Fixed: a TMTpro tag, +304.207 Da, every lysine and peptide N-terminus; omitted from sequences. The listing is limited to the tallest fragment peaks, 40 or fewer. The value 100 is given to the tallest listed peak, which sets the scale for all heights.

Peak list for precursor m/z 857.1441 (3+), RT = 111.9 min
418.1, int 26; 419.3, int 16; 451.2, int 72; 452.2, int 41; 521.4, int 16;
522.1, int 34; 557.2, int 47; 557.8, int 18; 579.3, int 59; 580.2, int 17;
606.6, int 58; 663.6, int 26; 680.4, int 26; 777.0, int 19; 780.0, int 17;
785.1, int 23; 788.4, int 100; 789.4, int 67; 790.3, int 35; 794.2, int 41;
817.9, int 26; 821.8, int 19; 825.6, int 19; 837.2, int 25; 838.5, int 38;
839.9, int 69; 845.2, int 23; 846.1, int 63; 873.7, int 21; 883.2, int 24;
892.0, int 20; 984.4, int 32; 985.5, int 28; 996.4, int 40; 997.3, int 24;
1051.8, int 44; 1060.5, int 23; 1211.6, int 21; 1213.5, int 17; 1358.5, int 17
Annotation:
y(1): 451.2
y(2): 522.1
y(3): 579.3
y(4): 680.4
y(5): 794.2
y(10): 1358.5
b(1): 418.1
b(5): 788.4
b(7): 984.4
b(8)++: 521.4
b(10): 1211.6
b(10)++: 606.6
b(17)++: 996.4
b(19)++: 1060.5
b(14)-H2O++: 821.8
y(3) M+1: 580.2
Proposed peptide: ISLGLPVGAVINC[+47.9847]ADNTGAK - speculative, 35%; else something unlisted - fair, 65%
Neutral mass: 2568.410 Da

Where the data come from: Material from Homo sapiens was analysed. Sample details: strain: THP-1; material: cells, anti-FLAG immunoprecipitate; treatment: anti-FLAG pull-down; mixed bait: parental, FLAG-KANSL2, FLAG-KANSL3, FLAG-KAT8. Digestion of the proteins employed trypsin. Mass spectrometer Orbitrap Fusion Lumos, fragmentation CID. Fragment tolerance: 0.5 m/z.